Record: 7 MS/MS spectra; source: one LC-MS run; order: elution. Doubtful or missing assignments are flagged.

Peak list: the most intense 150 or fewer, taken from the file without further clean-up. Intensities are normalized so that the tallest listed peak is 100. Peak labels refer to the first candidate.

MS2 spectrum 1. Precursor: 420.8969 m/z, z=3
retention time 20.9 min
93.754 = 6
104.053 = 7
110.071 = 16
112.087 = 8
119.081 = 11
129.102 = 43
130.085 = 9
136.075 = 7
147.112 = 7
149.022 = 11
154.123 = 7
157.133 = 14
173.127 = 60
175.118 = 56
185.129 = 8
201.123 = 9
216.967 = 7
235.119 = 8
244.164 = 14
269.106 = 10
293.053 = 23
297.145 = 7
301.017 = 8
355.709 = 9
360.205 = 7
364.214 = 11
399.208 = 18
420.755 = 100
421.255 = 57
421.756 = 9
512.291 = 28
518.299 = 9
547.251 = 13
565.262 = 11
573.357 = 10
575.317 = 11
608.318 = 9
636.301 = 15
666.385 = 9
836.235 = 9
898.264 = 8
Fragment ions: 175.118 is y1 | 512.291 is y4 | 399.208 is y3 | 110.071 is Imm-H | 636.301 is b6 | 565.262 is b5 | 112.087 is Imm-R-NH3 | 136.075 is Imm-Y
Proposed peptide: RSGYTAIISHR
Certainty: confident
Not ruled out: none in contention
Formula: C54H89N19O16 | Theoretical neutral mass: 1259.6735 Da | Share of listed intensity explained: 23% | Bond coverage: 5 of 10

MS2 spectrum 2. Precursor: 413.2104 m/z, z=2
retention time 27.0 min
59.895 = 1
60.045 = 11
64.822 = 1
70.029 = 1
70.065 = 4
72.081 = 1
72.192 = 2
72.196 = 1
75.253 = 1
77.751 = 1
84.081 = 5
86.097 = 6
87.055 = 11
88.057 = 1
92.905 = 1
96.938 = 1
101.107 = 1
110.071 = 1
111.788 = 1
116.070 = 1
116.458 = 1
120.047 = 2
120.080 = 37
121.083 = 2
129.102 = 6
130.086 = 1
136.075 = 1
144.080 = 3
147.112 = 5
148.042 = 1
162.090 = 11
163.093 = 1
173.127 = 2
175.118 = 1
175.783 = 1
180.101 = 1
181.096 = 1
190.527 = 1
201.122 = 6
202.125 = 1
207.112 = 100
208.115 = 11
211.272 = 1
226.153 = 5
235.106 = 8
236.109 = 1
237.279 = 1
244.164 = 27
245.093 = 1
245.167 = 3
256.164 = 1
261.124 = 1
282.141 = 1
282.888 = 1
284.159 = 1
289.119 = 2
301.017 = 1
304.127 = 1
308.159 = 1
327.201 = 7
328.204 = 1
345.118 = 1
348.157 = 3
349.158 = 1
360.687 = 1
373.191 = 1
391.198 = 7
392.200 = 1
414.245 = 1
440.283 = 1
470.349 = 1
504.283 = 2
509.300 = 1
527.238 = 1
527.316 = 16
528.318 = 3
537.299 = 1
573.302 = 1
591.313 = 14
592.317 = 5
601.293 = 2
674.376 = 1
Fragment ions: 207.112 is a2 | 120.080 is Imm-F | 244.164 is y2 | 527.316 is y5-CH4SO | 591.313 is y5 | 208.115 is a2 13C | 60.045 is a1 | 235.106 is b2 | 327.201 is y3-CH4SO | 391.198 is y3 | 86.097 is Imm-L/I | 129.102 is y1-H2O | 201.122 is int SI | 147.112 is y1 | 84.081 is Imm-K-NH3 | 226.153 is y2-H2O | 592.317 is y5 13C | 70.065 is Imm-P | 348.157 is int SIM(+15.99) | 528.318 is y5-CH4SO 13C | 245.167 is y2 13C | 173.127 is int SI-CO | 504.283 is y4 | 121.083 is Imm-F 13C | 328.204 is y3-CH4SO 13C | 130.086 is y1-NH3 | 261.124 is int IM(+15.99) | 392.200 is y3 13C | 360.687 is y6-H2O++ | 245.093 is int M(+15.99)P | 373.191 is y3-H2O | 440.283 is y4-CH4SO | 349.158 is int SIM(+15.99) 13C | 573.302 is y5-H2O | 304.127 is b3-H2O | 101.107 is Imm-K | 202.125 is int SI 13C | 236.109 is b2 13C
Proposed peptide: SFSIM(+15.99)PK
Certainty: confident
Not ruled out: none in contention
Formula: C37H60N8O11S | Theoretical neutral mass: 824.4102 Da | Share of listed intensity explained: 84% | Bond coverage: 5 of 6

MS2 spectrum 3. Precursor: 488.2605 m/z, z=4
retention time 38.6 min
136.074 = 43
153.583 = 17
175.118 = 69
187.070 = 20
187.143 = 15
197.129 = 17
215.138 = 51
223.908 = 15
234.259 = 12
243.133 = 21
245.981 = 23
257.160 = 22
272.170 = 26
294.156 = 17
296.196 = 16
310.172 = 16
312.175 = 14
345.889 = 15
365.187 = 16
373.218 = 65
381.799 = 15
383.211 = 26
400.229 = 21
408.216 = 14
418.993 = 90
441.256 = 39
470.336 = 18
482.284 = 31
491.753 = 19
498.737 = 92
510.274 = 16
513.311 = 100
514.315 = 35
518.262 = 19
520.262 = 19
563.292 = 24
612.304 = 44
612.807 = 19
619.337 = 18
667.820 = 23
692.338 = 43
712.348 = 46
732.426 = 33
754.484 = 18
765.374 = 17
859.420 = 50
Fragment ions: 175.118 is y1 | 692.338 is b6 | 136.074 is Imm-Y | 732.426 is y6 | 482.284 is y4 | 383.211 is y3 | 563.292 is b5 | 400.229 is b4 | 619.337 is y5 | 310.172 is y5++ | 312.175 is y2
Proposed peptide: SRGVYETPGGTILHVAHR
Certainty: confident
Not ruled out: none in contention
Formula: C85H136N28O25 | Theoretical neutral mass: 1949.0231 Da | Share of listed intensity explained: 24% | Bond coverage: 9 of 17

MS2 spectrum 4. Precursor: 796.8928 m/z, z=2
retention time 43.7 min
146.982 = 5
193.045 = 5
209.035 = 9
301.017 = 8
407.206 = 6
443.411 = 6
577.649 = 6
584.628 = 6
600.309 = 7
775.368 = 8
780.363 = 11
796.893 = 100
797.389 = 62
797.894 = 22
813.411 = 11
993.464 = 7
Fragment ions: 796.893 is parent++ | 797.389 is parent++ 13C | 797.894 is parent++ 13C2 | 780.363 is y6 | 813.411 is b9 | 993.464 is y9 | 600.309 is b6 | 407.206 is y3
Proposed peptide: LGGRTDAAAPFEMTR
Certainty: tentative
Not ruled out: none in contention

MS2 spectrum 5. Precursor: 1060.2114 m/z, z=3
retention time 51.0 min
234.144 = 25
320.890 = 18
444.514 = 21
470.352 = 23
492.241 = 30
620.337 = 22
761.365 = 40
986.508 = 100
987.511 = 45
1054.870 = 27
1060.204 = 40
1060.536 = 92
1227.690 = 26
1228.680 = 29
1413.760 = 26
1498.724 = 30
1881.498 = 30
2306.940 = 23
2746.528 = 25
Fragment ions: 986.508 is y9 | 1060.536 is parent+++ 13C | 987.511 is y9 13C | 1060.204 is parent+++ | 761.365 is y7 | 492.241 is b4 | 1413.760 is y13 | 1227.690 is y11 | 234.144 is y2 | 620.337 is b5
Proposed peptide: KFTDKQSETQTVLQMADLKPKPATEESK
Certainty: fairly confident
Not ruled out: none in contention
Formula: C137H228N36O48S | Theoretical neutral mass: 3177.6227 Da | Share of listed intensity explained: 66% | Bond coverage: 7 of 27

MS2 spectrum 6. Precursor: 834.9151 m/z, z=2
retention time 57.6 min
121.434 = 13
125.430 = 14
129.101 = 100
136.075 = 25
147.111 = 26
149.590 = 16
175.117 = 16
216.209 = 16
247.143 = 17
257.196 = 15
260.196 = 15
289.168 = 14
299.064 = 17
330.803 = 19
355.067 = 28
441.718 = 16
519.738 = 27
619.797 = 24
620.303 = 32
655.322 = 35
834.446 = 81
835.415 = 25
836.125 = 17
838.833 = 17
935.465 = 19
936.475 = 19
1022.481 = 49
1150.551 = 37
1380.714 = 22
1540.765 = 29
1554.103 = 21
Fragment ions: 1022.481 is y9 | 1150.551 is y10 | 1540.765 is y13 | 136.075 is Imm-Y | 936.475 is y8 13C | 935.465 is y8
Proposed peptide: KYNLQSFIVRDDNG
Certainty: fairly confident
Not ruled out: none in contention
Formula: C73H113N21O24 | Theoretical neutral mass: 1667.8267 Da | Share of listed intensity explained: 22% | Bond coverage: 4 of 13

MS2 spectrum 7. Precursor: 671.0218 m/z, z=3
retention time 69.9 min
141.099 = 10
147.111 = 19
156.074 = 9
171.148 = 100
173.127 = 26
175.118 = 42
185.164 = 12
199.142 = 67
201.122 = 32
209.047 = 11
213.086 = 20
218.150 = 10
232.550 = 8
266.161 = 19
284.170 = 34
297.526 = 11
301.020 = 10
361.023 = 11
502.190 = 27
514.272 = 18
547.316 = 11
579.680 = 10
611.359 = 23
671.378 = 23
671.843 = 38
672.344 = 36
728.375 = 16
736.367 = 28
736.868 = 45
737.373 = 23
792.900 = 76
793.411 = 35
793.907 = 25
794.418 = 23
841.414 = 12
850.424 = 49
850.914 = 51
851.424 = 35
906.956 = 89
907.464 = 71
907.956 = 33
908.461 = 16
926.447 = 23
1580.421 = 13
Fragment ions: 171.148 is a2 | 906.956 is y15++ | 792.900 is y13++ | 907.464 is y15++ 13C | 199.142 is b2 | 850.424 is y14++ | 736.868 is y12++ 13C | 175.118 is y1 | 201.122 is int TV | 736.367 is y12++ | 173.127 is int TV-CO | 926.447 is y7-NH3 | 737.373 is y12++ 13C2 | 841.414 is y14-H2O++
Proposed peptide: VVLDIETVQAPREEWAR
Certainty: fairly confident
Not ruled out: none in contention
Formula: C89H143N25O28 | Theoretical neutral mass: 2010.0534 Da | Share of listed intensity explained: 52% | Bond coverage: 5 of 16

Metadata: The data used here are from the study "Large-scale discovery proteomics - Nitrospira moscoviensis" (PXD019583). The sample material stems from Nitrospira moscoviensis. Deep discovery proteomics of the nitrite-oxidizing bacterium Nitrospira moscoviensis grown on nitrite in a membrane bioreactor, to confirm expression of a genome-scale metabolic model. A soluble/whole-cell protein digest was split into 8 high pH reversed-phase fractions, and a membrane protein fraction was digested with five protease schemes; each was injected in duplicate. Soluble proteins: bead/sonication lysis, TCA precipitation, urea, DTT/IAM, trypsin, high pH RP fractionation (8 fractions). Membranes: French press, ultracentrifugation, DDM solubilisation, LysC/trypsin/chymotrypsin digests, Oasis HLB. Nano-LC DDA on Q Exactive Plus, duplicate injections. Sample details: run type: fraction series; strain: M-1; genome: NZ_CP011801.1; material: cells; medium: NOB mineral salts medium with nitrite; setting: membrane bioreactor, steady state; extract: soluble protein fraction, high pH reversed-phase fractionated; fraction: high pH fraction 5. The proteins underwent trypsin digestion.